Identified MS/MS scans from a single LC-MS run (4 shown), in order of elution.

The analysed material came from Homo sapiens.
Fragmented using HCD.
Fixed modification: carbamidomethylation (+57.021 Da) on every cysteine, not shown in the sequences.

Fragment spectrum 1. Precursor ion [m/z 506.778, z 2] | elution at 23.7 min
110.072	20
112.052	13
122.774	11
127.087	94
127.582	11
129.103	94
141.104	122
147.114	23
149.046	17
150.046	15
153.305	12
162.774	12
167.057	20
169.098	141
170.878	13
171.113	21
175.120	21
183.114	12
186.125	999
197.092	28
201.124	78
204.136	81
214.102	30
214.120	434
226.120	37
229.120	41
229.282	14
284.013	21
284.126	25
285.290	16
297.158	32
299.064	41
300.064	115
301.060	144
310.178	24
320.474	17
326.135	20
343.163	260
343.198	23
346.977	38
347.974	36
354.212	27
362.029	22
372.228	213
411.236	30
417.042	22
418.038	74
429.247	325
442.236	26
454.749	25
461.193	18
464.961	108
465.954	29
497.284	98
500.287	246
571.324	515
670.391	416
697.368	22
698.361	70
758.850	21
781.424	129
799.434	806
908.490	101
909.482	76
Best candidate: NVEVAAGPAGK - 0.99
Calculated monoisotopic mass: 1011.5349 Da | From protein: Spliceosome associated factor 3, U4/U6 recycling protein (SART3, Q15020) | Position in protein: 659-669 | Protein's organism: Homo sapiens
Peak labels: 129.103 = y1-H2O+ | 141.104 = PA-CO internal | 147.114 = y1+ | 169.098 = PA internal | 171.113 = VA internal | 186.125 = a2+ | 197.092 = b2-NH3+ | 201.124 = VE-CO internal | 204.136 = y2+ | 214.120 = b2+ | 226.120 = AGP internal | 229.120 = VE internal | 297.158 = AAGP internal | 326.135 = b3-NH3+ | 343.163 = b3+ | 372.228 = y4+ | 429.247 = y5+ | 442.236 = b4+ | 500.287 = y6+ | 571.324 = y7+ | 670.391 = y8+ | 781.424 = y9-H2O+ | 799.434 = y9+

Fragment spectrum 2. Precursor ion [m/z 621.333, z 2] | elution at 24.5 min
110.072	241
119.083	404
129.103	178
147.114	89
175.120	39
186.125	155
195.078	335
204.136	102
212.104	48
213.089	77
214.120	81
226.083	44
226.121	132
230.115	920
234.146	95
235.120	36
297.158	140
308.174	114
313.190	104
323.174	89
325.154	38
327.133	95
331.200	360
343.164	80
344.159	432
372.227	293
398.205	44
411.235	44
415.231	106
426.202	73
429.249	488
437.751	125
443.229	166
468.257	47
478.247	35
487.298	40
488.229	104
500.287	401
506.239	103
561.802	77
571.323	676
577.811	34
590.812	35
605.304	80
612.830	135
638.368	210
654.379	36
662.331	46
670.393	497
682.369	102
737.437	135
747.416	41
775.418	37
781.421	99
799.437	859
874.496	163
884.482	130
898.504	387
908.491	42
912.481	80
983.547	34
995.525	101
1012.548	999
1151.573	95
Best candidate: TQNVEVAAGPAGK - 0.99
Calculated monoisotopic mass: 1240.6412 Da | From protein: Spliceosome associated factor 3, U4/U6 recycling protein (SART3, Q15020) | Position in protein: 657-669 | Protein's organism: Homo sapiens
Peak labels: 129.103 = y1-H2O+ | 147.114 = y1+ | 186.125 = y2-H2O+ | 204.136 = y2+ | 212.104 = b2-H2O+ | 213.089 = b2-NH3+ | 214.120 = NV internal | 226.121 = AGP internal | 230.115 = b2+ | 297.158 = AAGP internal | 325.154 = NVE-H2O internal | 327.133 = b3-NH3+ | 343.164 = NVE internal | 344.159 = b3+ | 372.227 = y4+ | 415.231 = a4+ | 426.202 = b4-NH3+ | 429.249 = y5+ | 443.229 = b4+ | 500.287 = y6+ | 561.802 = y12-H2O++ | 571.323 = y7+ | 670.393 = y8+ | 781.421 = y9-H2O+ | 799.437 = y9+ | 898.504 = y10+ | 995.525 = y11-NH3+ | 1012.548 = y11+

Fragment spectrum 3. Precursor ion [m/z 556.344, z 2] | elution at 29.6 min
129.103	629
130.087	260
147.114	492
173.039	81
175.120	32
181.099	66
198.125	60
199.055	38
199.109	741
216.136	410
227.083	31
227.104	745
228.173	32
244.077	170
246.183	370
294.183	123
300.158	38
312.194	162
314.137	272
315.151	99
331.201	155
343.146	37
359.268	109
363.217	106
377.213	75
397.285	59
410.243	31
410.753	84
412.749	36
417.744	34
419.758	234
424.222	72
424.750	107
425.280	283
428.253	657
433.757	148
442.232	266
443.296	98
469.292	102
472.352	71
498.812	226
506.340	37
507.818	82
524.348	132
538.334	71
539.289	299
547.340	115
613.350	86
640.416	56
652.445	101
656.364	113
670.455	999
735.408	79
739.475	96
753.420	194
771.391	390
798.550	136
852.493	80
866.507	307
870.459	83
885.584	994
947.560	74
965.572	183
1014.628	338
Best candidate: PESKPTILVK - 0.99
Calculated monoisotopic mass: 1110.6649 Da | From protein: RRP15-like protein (RRP15, Q9Y3B9) | Position in protein: 105-114 | Protein's organism: Homo sapiens
Peak labels: 129.103 = y1-H2O+ | 130.087 = y1-NH3+ | 147.114 = y1+ | 198.125 = SK-H2O internal | 199.109 = a2+ | 216.136 = SK internal | 227.104 = b2+ | 228.173 = y2-H2O+ | 246.183 = y2+ | 294.183 = PTI-H2O internal | 312.194 = PTI internal | 314.137 = b3+ | 359.268 = y3+ | 377.213 = b7++ | 424.222 = b4-H2O+ | 424.750 = b8-H2O++ | 425.280 = PTIL internal | 433.757 = b8++ | 442.232 = b4+ | 443.296 = y8++ | 472.352 = y4+ | 498.812 = y9-H2O++ | 507.818 = y9++ | 524.348 = PTILV internal | 539.289 = b5+ | 547.340 = precursor-H2O++ | 652.445 = y6-H2O+ | 670.455 = y6+ | 735.408 = b7-H2O+ | 753.420 = b7+ | 798.550 = y7+ | 866.507 = b8+ | 885.584 = y8+ | 947.560 = b9-H2O+ | 965.572 = b9+ | 1014.628 = y9+

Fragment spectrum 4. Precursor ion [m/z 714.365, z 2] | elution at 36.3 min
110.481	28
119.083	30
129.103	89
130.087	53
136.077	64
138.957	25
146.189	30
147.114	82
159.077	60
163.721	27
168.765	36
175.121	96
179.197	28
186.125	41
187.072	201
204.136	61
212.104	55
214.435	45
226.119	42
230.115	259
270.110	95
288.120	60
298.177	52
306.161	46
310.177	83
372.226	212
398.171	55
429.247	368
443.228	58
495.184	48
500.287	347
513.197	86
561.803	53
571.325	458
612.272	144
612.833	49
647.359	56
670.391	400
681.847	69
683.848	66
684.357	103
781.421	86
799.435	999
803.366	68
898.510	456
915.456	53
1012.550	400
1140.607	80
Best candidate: GETQNVEVAAGPAGK - 0.99
Calculated monoisotopic mass: 1426.7052 Da | From protein: Spliceosome associated factor 3, U4/U6 recycling protein (SART3, Q15020) | Position in protein: 655-669 | Protein's organism: Homo sapiens
Peak labels: 129.103 = y1-H2O+ | 130.087 = y1-NH3+ | 147.114 = y1+ | 159.077 = a2+ | 186.125 = y2-H2O+ | 187.072 = b2+ | 204.136 = y2+ | 212.104 = TQ-H2O internal | 226.119 = AGP internal | 230.115 = TQ internal | 270.110 = b3-H2O+ | 288.120 = b3+ | 372.226 = y4+ | 398.171 = b4-H2O+ | 429.247 = y5+ | 443.228 = TQNV internal | 500.287 = y6+ | 513.197 = b5-NH3+ | 561.803 = y12-H2O++ | 571.325 = y7+ | 612.272 = b6-NH3+ | 670.391 = y8+ | 781.421 = y9-H2O+ | 799.435 = y9+ | 898.510 = y10+ | 1012.550 = y11+ | 1140.607 = y12+